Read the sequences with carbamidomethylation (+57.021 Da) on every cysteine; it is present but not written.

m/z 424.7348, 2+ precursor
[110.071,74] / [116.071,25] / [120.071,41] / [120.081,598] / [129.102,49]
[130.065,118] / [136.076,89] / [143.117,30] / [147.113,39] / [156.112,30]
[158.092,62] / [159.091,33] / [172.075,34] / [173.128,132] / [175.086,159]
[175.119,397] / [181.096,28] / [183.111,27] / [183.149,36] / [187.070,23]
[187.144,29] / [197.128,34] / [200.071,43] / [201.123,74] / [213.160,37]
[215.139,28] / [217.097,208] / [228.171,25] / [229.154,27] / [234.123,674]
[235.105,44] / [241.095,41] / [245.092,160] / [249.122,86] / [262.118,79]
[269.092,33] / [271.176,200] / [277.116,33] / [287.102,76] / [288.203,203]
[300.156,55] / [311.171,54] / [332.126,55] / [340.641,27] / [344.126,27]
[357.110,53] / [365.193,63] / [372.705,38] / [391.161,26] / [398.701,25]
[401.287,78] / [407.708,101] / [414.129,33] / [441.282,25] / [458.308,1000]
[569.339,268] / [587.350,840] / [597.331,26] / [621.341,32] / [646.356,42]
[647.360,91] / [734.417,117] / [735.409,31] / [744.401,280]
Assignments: y1 (175.119) | y2 (288.203) | y3 (401.287) | y4 (458.308) | y5 (587.350) | y6 (734.417) | b2 (262.118) | b3 (391.161) | y1-NH3 (158.092) | y2-NH3 (271.176) | y4-NH3 (441.282) | y5-H2O (569.339) | b2-NH3 (245.092) | a2 (234.123) | EG internal (187.070) | FE-CO internal (249.122) | FE internal (277.116) | EGI internal (300.156) | immonium F (120.081)
Rank 1: NFEGILR
Estimated probability: 0.99
Elemental formula: C38H61N11O11; Intensity explained: 65%; Order taken from the database: none

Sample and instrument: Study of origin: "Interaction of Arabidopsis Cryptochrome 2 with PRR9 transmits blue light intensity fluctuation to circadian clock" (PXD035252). The biological source of the sample is Arabidopsis thaliana. Protease for the digest: trypsin. MS/MS on Orbitrap Fusion Lumos, fragmentation by HCD.